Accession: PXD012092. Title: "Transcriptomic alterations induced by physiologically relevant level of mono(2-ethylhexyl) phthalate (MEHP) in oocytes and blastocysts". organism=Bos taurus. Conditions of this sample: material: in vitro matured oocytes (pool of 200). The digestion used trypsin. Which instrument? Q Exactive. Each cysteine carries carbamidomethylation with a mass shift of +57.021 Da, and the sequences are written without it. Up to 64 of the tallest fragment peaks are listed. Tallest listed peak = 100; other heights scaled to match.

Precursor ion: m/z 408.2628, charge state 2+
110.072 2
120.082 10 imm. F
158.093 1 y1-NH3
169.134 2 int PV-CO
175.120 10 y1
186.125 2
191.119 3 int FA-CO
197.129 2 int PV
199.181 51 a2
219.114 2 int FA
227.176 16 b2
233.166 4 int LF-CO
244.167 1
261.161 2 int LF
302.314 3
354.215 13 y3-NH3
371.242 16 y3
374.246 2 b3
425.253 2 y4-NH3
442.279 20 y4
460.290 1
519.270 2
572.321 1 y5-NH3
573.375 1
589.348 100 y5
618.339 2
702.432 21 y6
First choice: ILFAPVR
How sure: 0.99
Calculated monoisotopic mass: 814.5065 Da; Precursor mass error: +5.6 ppm; Intensity explained: 95%; Backbone bonds with an ion: 5 of 6; Source protein: Major vault protein (MVP, Q3SYU9); Position in protein: 43-49; Protein's organism: Bos taurus; Precursor neutral mass: 814.511 Da; Stretches of unproven order: P5-V6